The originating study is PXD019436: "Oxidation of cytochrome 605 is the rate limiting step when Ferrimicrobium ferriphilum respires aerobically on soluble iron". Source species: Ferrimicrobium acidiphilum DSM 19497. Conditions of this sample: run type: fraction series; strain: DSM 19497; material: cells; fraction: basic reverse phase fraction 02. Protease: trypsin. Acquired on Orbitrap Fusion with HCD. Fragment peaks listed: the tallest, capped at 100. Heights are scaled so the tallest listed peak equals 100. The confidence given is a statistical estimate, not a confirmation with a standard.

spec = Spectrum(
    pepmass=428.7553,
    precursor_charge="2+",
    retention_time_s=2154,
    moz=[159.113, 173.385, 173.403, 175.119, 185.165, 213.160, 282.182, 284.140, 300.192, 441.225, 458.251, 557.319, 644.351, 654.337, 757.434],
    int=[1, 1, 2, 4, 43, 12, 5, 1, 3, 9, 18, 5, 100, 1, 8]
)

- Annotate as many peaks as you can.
  - 175.119: y1
- 185.165: a2
- 213.160: b2
- 282.182: b3-H2O
- 284.140: PW internal
- 300.192: b3
- 441.225: y3-NH3
- 458.251: y3
- 557.319: y4
- 644.351: y5
- 757.434: y6

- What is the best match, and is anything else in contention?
  VISVPWR
Confidence: secure

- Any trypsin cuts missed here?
  None were missed.

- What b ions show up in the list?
  b2 and b3.